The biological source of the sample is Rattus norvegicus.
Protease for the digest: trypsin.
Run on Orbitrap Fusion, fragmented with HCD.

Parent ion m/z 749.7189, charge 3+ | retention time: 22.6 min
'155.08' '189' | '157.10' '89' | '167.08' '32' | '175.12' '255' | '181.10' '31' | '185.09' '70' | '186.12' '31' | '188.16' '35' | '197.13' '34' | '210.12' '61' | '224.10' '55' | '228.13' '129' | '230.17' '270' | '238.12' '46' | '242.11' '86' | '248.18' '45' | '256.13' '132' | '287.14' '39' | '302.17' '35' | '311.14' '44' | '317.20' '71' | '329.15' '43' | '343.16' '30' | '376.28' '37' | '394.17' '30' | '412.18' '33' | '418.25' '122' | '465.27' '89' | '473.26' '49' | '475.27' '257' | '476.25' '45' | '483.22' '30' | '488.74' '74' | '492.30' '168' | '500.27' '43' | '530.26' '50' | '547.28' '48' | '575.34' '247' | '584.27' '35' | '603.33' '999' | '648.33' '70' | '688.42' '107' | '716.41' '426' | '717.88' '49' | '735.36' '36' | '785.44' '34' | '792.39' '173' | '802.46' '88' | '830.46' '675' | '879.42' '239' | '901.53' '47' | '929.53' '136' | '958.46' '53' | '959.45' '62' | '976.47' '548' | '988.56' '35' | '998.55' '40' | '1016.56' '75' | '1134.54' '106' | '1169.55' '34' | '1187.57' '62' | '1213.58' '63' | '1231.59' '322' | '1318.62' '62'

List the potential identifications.
  (+229.16)-STGQLNVSPGTPSGSTATAER (very strong)

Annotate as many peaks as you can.
mz,ion
603.33,b(4)
830.46,b(6)
976.47,y(10)
716.41,b(5)
1231.59,y(13)
230.17,tag ion
475.27,b(3)
175.12,y(1)
575.34,a(4)
879.42,y(9)
155.08,PG internal
792.39,y(8)
929.53,b(7)
256.13,PGT internal
228.13,LN internal
418.25,b(2)
688.42,a(5)
1134.54,y(12)
157.10,SP-CO internal
802.46,a(6)
242.11,SPG internal
1016.56,b(8)
488.74,y(10) 2+
317.20,b(1)
185.09,SP internal
648.33,y(6)
1213.58,y(13)-H2O
959.45,y(10)-NH3
1318.62,y(14)
224.10,SPG-H2O internal
958.46,y(10)-H2O
530.26,y(5)-NH3
547.28,y(5)
901.53,a(7)
238.12,PGT-H2O internal
476.25,y(4)
329.15,PSGS internal
998.55,b(8)-H2O
287.14,y(2)-NH3
735.36,y(7)
988.56,a(8)
167.08,SP-H2O internal
343.16,SPGT internal